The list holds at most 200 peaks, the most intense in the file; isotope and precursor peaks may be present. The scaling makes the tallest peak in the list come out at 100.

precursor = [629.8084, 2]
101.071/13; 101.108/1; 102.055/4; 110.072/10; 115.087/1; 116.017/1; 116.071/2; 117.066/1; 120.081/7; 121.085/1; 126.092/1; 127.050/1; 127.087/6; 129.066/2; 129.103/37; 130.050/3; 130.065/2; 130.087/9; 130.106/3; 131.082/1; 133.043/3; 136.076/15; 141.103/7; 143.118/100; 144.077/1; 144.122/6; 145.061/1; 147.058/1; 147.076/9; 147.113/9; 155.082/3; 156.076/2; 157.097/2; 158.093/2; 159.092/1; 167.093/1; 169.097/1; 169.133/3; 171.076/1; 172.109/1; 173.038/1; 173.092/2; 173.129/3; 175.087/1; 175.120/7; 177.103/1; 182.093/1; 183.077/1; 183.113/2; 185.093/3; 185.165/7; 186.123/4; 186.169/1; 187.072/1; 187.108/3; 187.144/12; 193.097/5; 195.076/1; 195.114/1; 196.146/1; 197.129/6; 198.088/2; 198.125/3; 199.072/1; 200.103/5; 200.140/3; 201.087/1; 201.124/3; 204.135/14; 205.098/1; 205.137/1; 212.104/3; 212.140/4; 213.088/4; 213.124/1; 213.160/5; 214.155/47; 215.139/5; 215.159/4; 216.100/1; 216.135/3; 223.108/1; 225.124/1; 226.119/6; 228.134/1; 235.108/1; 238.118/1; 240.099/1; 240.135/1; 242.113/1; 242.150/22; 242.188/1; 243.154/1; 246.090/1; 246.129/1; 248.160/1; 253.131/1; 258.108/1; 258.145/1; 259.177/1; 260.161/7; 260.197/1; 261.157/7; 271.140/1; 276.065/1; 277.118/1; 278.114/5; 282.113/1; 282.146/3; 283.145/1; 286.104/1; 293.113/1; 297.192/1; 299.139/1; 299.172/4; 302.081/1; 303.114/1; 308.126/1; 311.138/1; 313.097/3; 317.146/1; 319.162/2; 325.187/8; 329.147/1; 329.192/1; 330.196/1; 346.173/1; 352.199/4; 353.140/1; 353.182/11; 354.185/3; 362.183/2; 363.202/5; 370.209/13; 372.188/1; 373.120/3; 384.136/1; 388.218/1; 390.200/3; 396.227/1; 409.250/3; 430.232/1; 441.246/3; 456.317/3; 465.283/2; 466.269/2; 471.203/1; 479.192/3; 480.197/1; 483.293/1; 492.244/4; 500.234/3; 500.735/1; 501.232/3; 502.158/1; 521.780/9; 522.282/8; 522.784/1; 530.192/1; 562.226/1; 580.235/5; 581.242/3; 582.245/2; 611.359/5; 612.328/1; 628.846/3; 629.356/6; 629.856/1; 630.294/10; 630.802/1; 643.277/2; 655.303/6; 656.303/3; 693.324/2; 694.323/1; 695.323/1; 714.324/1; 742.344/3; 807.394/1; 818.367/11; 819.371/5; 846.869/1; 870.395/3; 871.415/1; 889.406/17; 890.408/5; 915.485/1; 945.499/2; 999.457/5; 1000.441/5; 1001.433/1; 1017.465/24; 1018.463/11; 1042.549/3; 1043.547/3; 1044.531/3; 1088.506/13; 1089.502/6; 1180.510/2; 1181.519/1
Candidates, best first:
* (cam)-LAQAYYESTR (moderate)
Fragment assignments:
101.071 → imm(Q)
102.055 → imm(E)
136.076 → imm(Y)
143.118 → a(1)
144.122 → a(1)+i
158.093 → y(1)-NH3
172.109 → AQ-CO internal
175.120 → y(1)
200.103 → AQ internal
214.155 → a(2)
215.159 → a(2)+i
235.108 → AY internal
242.150 → b(2)
243.154 → b(2)+i
271.140 → AQA internal
293.113 → YE internal
346.173 → y(3)-NH3
352.199 → b(3)-H2O
353.182 → b(3)-NH3
354.185 → b(3)-NH3+i
363.202 → y(3)
370.209 → b(3)
441.246 → b(4)
492.244 → y(4)
500.234 → y(8)-H2O²⁺
500.735 → y(8)-H2O²⁺+i
655.303 → y(5)
656.303 → y(5)+i
818.367 → y(6)
819.371 → y(6)+i
889.406 → y(7)
890.408 → y(7)+i
999.457 → y(8)-H2O
1000.441 → y(8)-NH3
1017.465 → y(8)
1018.463 → y(8)+i
1088.506 → y(9)
1089.502 → y(9)+i

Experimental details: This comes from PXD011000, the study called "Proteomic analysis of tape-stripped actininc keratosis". Sampled organism(s): Homo sapiens. The sample: material: skin stratum corneum (tape strip); clinical group: actinic keratosis lesion. enzyme=trypsin. Run on Q Exactive, fragmented with HCD.